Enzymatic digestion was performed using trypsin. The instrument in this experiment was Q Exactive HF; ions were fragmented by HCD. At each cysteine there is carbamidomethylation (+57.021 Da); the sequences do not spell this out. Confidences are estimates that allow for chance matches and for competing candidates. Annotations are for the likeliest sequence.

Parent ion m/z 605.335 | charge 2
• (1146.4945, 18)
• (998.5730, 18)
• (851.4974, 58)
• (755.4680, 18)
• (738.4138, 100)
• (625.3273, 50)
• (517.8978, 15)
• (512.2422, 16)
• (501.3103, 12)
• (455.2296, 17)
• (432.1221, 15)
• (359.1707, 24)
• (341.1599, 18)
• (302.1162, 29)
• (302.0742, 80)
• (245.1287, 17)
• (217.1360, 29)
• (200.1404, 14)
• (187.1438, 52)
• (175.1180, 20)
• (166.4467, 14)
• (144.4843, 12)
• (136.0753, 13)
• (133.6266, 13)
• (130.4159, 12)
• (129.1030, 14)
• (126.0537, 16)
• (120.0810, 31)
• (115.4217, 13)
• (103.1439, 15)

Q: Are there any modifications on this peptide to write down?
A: No reportable modification.

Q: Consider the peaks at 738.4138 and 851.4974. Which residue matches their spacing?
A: The distance between the peaks is 113.0836, which fits the residue mass of leucine or isoleucine (L/I), 113.0841.

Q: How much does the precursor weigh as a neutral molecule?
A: Using (m/z − 1.00728) × 2, the mass is 1208.655 Da.

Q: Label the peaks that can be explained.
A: {"y1": 175.1180, "y4": 512.2422, "y5": 625.3273, "y6": 738.4138, "y7": 851.4974, "y8": 998.5730, "b3": 359.1707, "y2-NH3": 245.1287, "b3-H2O": 341.1599, "b4-NH3": 455.2296, "imm(F)": 120.0810, "imm(Y)": 136.0753}

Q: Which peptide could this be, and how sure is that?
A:
  NPFILLYSSR [99%]

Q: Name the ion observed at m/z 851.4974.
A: The ion at m/z 851.4974 is y7, corresponding to the last 7 residues (ILLYSSR), charge 1+.

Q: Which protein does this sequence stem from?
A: DUF2142 domain-containing protein (BSQ49_04040, A0A3S6QN88, Liquorilactobacillus hordei), residues 325 to 334.

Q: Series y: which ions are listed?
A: y1, y4, y5, y6, y7 and y8.

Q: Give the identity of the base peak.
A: The peak at m/z 738.4138 is assigned to y6, which represents the last 6 residues (LLYSSR), charge 1+.